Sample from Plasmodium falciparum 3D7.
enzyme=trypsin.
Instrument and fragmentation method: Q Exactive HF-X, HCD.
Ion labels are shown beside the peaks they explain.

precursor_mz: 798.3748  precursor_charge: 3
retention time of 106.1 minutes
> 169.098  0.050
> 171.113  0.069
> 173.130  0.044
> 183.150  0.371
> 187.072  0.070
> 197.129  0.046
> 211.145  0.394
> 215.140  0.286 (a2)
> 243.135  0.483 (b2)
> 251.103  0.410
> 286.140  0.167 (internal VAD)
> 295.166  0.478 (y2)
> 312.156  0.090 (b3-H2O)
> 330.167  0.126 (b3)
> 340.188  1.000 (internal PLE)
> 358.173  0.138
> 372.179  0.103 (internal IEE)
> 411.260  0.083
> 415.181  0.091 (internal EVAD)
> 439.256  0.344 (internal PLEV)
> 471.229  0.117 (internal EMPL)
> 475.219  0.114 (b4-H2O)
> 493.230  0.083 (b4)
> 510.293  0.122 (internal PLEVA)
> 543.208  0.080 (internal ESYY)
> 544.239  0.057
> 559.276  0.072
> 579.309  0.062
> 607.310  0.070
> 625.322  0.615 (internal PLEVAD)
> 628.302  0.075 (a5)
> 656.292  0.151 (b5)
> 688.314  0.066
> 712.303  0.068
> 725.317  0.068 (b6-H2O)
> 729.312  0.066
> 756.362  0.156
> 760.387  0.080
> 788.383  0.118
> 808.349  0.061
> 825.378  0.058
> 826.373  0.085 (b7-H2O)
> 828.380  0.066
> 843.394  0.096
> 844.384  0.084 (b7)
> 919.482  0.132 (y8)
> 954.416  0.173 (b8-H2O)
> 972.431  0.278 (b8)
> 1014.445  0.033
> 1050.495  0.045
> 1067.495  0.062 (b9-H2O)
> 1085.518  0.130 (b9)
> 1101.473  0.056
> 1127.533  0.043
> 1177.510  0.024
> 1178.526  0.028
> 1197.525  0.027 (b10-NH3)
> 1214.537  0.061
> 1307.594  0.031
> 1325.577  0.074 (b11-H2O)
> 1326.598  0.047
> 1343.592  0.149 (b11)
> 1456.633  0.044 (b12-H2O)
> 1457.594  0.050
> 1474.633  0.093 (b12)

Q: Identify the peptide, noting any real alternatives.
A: IESYYSTQIEEMPLEVADYL
Estimated confidence: 99%

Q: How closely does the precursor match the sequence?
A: From the calculated m/z, 798.3750, an error of -0.3 ppm follows.

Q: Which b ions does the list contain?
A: b2, b3, b4, b5, b7, b8, b9, b11 and b12.